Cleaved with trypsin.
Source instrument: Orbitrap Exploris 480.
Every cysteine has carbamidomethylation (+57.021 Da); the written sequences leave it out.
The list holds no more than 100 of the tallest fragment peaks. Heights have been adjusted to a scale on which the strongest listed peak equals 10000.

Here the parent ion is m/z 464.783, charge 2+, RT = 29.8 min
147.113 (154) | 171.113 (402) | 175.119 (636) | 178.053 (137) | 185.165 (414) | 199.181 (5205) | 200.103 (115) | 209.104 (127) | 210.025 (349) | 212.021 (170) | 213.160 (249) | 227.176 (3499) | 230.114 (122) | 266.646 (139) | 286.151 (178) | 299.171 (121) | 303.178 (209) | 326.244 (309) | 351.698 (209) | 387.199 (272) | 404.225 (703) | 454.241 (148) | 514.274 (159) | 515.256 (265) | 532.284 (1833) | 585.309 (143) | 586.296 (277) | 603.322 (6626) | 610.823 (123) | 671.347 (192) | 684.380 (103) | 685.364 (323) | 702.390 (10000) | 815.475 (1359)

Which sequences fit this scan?
LLVAQTQR, confident, 99%

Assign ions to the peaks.
ion	m/z
internal VA	171.113
y1	175.119
internal LV-CO	185.165
a2	199.181
internal AQ	200.103
internal LV	213.160
b2	227.176
internal QT	230.114
y4++	266.646
y2-NH3	286.151
internal VAQ	299.171
y2	303.178
b3	326.244
y6++	351.698
y3-NH3	387.199
y3	404.225
y4-H2O	514.274
y4-NH3	515.256
y4	532.284
y5-H2O	585.309
y5-NH3	586.296
y5	603.322
y6-H2O	684.380
y6-NH3	685.364
y6	702.390
y7	815.475

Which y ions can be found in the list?
y1, y2, y3, y4, y5, y6 and y7.

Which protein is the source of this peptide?
Uncharacterized protein (CHLRE_04g217933v5, A0A2K3DTG8), residues 166 to 173.

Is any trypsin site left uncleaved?
None present.